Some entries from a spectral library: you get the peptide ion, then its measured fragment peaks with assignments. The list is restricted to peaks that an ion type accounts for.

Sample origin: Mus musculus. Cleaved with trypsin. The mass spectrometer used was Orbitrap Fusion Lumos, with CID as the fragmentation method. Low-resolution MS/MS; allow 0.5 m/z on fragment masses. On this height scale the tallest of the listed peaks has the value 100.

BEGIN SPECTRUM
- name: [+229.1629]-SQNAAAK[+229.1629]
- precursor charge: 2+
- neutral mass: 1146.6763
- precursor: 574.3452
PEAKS
565.59 100 = p-H2O^2
417.26 32 = a2
447.27 31 = y2
376.21 30 = y1
518.37 27 = y3
630.34 26 = b4
701.37 25 = b5
703.46 25 = y5
559.39 21 = b3
772.40 21 = b6
445.21 17 = b2
589.37 17 = y4
831.47 16 = y6
317.23 16 = b1
602.26 14 = a4
416.32 8 = y6^2
427.26 6 = b2-H2O
814.49 6 = y6-NH3
702.36 5 = b5 M+1
773.35 5 = b6 M+1
377.12 4 = y1 M+1
832.48 4 = y6 M+1
560.31 4 = b3 M+1
END SPECTRUM
Match confidence: firm

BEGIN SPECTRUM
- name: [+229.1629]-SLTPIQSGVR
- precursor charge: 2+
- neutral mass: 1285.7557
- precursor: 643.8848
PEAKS
635.20 100 = p-H2O^2
531.32 49 = b3
756.52 47 = y7
857.51 26 = y8
430.32 21 = b2
970.68 18 = y9
741.50 17 = b5
869.55 17 = b6
757.42 16 = y7 M+1
1112.65 16 = b9
317.24 15 = b1
1013.65 14 = b8
513.43 8 = b3-H2O
1084.68 7 = a9
402.28 7 = a2
532.22 6 = b3 M+1
956.51 6 = b7
870.67 6 = b6 M+1
401.19 6 = y4-NH3
971.64 6 = y9 M+1
529.31 5 = y5-NH3
546.43 4 = y5
289.17 4 = a1
418.30 4 = y4
1113.58 4 = b9 M+1
END SPECTRUM
Match confidence: firm